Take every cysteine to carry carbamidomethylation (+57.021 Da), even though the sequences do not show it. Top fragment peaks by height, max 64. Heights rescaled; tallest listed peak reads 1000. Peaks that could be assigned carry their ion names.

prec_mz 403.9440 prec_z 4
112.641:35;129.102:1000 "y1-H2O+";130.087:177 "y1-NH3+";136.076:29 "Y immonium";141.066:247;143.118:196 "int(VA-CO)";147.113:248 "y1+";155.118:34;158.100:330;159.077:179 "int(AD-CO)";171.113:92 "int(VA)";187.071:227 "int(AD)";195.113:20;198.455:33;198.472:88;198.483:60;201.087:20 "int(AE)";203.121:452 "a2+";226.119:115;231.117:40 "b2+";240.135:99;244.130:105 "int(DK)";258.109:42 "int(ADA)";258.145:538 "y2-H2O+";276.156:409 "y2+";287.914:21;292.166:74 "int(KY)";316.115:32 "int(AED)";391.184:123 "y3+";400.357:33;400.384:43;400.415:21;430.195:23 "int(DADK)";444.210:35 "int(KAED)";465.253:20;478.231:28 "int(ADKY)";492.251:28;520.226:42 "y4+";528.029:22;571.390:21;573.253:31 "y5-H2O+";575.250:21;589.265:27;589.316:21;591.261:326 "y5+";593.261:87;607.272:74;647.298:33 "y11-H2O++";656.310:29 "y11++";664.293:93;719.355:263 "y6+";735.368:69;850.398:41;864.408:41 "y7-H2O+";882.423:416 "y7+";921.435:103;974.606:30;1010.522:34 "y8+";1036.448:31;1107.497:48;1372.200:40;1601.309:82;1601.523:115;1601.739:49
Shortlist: {"MVADADKYKAEDEK": "firm"}
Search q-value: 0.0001; Neutral mass: 1611.747 Da; Residues whose order the peaks leave open: M1-V2, D4-D6

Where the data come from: Sample from Schistosoma mansoni. The sample: material: esophageal fragment; time: adult, 45 days after mouse infection. Enzyme used for proteolysis: trypsin.